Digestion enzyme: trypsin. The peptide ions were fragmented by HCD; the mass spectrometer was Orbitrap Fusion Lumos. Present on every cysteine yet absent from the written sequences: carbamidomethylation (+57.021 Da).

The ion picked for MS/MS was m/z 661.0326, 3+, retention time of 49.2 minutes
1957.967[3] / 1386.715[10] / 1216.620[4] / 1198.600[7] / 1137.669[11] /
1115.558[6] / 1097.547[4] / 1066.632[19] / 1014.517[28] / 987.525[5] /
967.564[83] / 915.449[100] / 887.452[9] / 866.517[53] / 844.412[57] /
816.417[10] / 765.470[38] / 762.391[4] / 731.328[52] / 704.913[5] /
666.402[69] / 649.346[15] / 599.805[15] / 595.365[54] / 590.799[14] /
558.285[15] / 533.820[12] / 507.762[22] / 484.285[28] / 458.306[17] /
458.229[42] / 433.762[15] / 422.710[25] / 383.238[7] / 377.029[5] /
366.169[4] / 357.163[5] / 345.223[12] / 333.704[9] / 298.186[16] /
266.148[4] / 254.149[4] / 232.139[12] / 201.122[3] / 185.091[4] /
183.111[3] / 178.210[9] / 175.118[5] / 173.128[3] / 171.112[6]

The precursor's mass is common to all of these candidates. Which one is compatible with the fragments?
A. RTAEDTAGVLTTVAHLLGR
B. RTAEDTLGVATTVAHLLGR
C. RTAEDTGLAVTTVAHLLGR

Candidate C: RTAEDTGLAVTTVAHLLGR.

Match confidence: high, 99%
Assignments: {"171.11": "internal GL", "173.13": "internal VT-CO", "175.12": "y1", "183.11": "internal VT-H2O", "201.12": "internal VT", "232.14": "y2", "298.19": "y5^2", "333.70": "y6^2", "345.22": "y3", "357.16": "b7-H2O^2", "366.17": "b7^2", "383.24": "y7^2", "422.71": "b8^2", "433.76": "y8^2", "458.23": "b4", "458.31": "y4", "484.29": "y9^2", "507.76": "b10^2", "533.82": "y10^2", "558.29": "b11^2", "595.37": "y5", "599.81": "b12-H2O^2", "666.40": "y6", "704.91": "y14^2", "731.33": "b7", "762.39": "b15^2", "765.47": "y7", "816.42": "a8", "844.41": "b8", "866.52": "y8", "887.45": "a9", "915.45": "b9", "967.56": "y9", "1014.52": "b10", "1066.63": "y10", "1097.55": "b11-H2O", "1115.56": "b11", "1137.67": "y11", "1198.60": "b12-H2O", "1216.62": "b12", "1386.72": "b14"}